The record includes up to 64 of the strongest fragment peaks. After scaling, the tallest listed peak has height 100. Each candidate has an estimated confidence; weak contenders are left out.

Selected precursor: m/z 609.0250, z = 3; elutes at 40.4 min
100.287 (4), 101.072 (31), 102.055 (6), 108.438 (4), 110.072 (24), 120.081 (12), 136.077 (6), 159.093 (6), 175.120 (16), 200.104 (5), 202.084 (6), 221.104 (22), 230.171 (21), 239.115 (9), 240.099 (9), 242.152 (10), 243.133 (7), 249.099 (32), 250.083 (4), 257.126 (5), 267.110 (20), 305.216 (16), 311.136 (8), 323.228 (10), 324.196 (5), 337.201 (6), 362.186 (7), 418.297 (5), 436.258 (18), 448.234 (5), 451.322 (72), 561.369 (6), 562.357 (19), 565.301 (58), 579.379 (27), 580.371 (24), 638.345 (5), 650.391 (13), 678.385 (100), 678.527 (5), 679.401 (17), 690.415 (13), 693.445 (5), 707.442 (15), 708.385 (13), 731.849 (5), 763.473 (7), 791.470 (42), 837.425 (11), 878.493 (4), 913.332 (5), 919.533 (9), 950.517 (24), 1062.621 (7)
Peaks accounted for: 451.322 is y(1) +K(tmtpro), 579.379 is y(2) +Q, 707.442 is y(3) +Q, 436.258 is b(1) +(tmtpro)-M, 565.301 is b(2) +E, 678.385 is b(3) +L, 791.470 is b(4) +L, 919.533 is b(5) +Q, 561.369 is y(2)-H2O, 562.357 is y(2)-NH3, 690.415 is y(3)-NH3, 650.391 is a(3), 763.473 is a(4), 200.104 is int QA, 242.152 is int LQ, 243.133 is int EL, 257.126 is int QQ, 101.072 is Imm-Q, 102.055 is Imm-E, 305.216 is tag ion
Ranking:
  (tmtpro)-MELLQQAQQK(tmtpro): 99%
PTMs: a TMTpro tag on the N-terminus and a TMTpro tag on K10 | Molecular formula: C67[13C]14H139N17[15N]4O23S | Calculated monoisotopic mass: 1824.0424 Da | Mass error: +5.9 ppm | Explained intensity: 57% | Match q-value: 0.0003 | From protein: Janus kinase and microtubule interacting protein 1 (Jakmip1, D3Z4U5) | Taxon: Mus musculus | Measured neutral mass: 1824.053 Da

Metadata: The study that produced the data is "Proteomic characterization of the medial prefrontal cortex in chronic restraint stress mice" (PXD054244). The sample was obtained from Mus musculus. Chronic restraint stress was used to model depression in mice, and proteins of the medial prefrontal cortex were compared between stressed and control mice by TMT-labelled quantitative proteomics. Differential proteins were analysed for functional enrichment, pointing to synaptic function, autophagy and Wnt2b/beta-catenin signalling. Recorded for this sample: material: medial prefrontal cortex. The sample was digested using trypsin. MS used: Orbitrap Fusion Lumos.